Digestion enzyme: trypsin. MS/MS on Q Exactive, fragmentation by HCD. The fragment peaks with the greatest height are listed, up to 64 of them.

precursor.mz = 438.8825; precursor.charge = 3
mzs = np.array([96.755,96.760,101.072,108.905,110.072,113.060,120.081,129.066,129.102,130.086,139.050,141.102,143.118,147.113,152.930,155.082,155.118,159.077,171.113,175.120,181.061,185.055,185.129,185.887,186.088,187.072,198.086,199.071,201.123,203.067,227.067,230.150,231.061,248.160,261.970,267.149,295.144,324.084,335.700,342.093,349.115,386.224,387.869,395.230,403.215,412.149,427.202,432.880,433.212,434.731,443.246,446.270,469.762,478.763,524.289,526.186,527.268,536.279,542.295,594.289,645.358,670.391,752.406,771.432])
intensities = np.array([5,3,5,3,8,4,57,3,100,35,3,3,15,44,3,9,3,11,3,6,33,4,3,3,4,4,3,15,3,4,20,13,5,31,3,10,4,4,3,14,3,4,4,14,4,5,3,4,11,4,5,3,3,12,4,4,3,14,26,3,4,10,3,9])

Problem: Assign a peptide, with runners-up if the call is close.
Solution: QDDANTKFFTK
Certainty: very strong

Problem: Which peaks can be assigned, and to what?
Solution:
147.113	y1
248.160	y2
395.230	y3
542.295	y4
670.391	y5
335.700	y5^2+
771.432	y6
386.224	y6^2+
443.246	y7^2+
478.763	y8^2+
536.279	y9^2+
129.102	y1-H2O
130.086	y1-NH3
230.150	y2-H2O
524.289	y4-H2O
434.731	y7-NH3^2+
469.762	y8-H2O^2+
527.268	y9-H2O^2+
227.067	b2-NH3
342.093	b3-NH3
412.149	b4-H2O
526.186	b5-H2O
101.072	a1
432.880	prec-H2O^3+
433.212	prec-NH3^3+
159.077	internal DA-CO
186.088	internal AN
187.072	internal DA
203.067	internal DD-CO
231.061	internal DD
267.149	internal FF-CO
295.144	internal FF
120.081	imm(F)

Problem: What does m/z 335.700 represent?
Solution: The ion y5^2+ accounts for m/z 335.700: the last 5 residues (KFFTK), charge 2+.

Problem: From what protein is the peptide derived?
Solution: Histidine kinase/HSP90-like ATPase domain-containing protein (TRIADDRAFT_64388, B3SC78, Trichoplax adhaerens), residues 550 to 560.

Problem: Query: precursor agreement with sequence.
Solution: A theoretical m/z of 438.8823 puts the error at +0.4 ppm.